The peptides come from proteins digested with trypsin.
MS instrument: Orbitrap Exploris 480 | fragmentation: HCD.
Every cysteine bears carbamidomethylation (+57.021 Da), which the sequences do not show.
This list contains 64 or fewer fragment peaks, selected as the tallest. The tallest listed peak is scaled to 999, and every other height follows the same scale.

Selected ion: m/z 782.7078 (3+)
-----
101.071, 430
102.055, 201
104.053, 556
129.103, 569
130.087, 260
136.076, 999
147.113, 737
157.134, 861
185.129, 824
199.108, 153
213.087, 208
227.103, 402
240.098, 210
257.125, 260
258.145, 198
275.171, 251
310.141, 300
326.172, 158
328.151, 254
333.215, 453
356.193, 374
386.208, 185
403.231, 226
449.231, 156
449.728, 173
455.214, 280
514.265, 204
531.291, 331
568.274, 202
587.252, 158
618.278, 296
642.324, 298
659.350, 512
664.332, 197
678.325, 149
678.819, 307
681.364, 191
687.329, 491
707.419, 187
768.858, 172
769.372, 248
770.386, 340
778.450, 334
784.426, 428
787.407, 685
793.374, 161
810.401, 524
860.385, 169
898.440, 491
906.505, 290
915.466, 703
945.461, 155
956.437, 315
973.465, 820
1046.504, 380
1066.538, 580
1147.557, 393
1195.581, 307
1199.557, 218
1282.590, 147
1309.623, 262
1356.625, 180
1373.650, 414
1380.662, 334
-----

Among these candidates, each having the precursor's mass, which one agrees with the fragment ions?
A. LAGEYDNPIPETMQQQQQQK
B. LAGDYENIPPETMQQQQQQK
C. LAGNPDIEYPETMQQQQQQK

C

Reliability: 0.99
Annotation:
y(1): 147.11
y(2): 275.17
y(3): 403.23
y(4): 531.29
y(5): 659.35
y(6): 787.41
y(7): 915.47
y(8): 1046.50
y(9): 1147.56
y(11): 1373.65
y(11)++: 687.33
y(12)++: 768.86
b(2): 185.13
b(4): 356.19
b(6): 568.27
b(7): 681.36
b(8): 810.40
b(9): 973.47
b(11): 1199.56
y(1)-H2O: 129.10
y(1)-NH3: 130.09
y(2)-NH3: 258.15
y(3)-NH3: 386.21
y(4)-NH3: 514.27
y(5)-NH3: 642.32
y(6)-NH3: 770.39
y(7)-NH3: 898.44
y(7)-NH3++: 449.73
y(11)-NH3: 1356.63
y(11)-H2O++: 678.33
y(11)-NH3++: 678.82
b(7)-NH3: 664.33
b(8)-NH3: 793.37
b(9)-NH3: 956.44
b(12)-H2O: 1282.59
a(2): 157.13
internal PE-CO: 199.11
internal PD: 213.09
internal PE: 227.10
internal QQ: 257.13
internal PET-H2O: 310.14
internal PDI: 326.17
internal PET: 328.15
internal PDIE: 455.21
internal PETMQ: 587.25
internal PDIEY: 618.28
Q immonium: 101.07
E immonium: 102.06
M immonium: 104.05
Y immonium: 136.08